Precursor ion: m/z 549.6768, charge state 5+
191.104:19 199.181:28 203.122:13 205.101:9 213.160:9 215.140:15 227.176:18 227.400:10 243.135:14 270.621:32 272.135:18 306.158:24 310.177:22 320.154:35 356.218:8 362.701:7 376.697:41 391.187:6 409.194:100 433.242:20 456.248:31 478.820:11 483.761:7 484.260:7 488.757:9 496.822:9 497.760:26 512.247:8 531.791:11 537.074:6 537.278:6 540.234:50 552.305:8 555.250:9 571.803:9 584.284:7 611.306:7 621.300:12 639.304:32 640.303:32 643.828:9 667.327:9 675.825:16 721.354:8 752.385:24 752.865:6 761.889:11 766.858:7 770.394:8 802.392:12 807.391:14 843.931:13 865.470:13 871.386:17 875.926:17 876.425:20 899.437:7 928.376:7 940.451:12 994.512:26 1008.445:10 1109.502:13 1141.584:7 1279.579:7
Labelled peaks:
* 310.177 = y2
* 552.305 = y4
* 667.327 = y5
* 871.386 = y7
* 1008.445 = y8
* 1109.502 = y9
* 555.250 = y9++
* 640.303 = y11++
* 675.825 = y12++
* 752.865 = y14++
* 802.392 = y15++
* 875.926 = y16++
* 584.284 = y16+++
* 940.451 = y17++
* 272.135 = b2
* 409.194 = b3
* 205.101 = b3++
* 540.234 = b4
* 270.621 = b4++
* 639.304 = b5
* 320.154 = b5++
* 752.385 = b6
* 376.697 = b6++
* 865.470 = b7
* 433.242 = b7++
* 994.512 = b8
* 497.760 = b8++
* 1141.584 = b9
* 761.889 = b14++
* 807.391 = y7-CH4SO
* 770.394 = y15-CH4SO++
* 843.931 = y16-CH4SO++
* 391.187 = b3-H2O
* 621.300 = b5-H2O
* 488.757 = b8-H2O++
* 611.306 = a5
* 199.181 = int LL-CO
* 213.160 = int VL
* 215.140 = int IT
* 227.176 = int LL
* 243.135 = int LE
* 356.218 = int LLE
* 876.425 = y16++ 13C
Best match: RDHMVLLEFVT[Dehydrated]AAGITHGM[Oxidation]DELYK
ID confidence: 85%
Close rivals: something unlisted (15%)
PTMs: dehydration on T11 and oxidation on M19
Chemical formula: C122H190N32O36S2
Calculated monoisotopic mass: 2743.3462 Da
Bonds covered: 18 of 23
Protein: Green fluorescent protein (GFP, P42212)
Species: Aequorea victoria

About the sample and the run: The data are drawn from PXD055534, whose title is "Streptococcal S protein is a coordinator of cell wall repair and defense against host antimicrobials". This sample is of Streptococcus pneumoniae D39 origin. The sample: strain: D39; material: cell lysate; medium: C+Y medium; time: exponential phase (OD600 0.2); extract: GFP-Trap pull-down. The proteins were cleaved with trypsin. Instrument of acquisition: Orbitrap Exploris 480.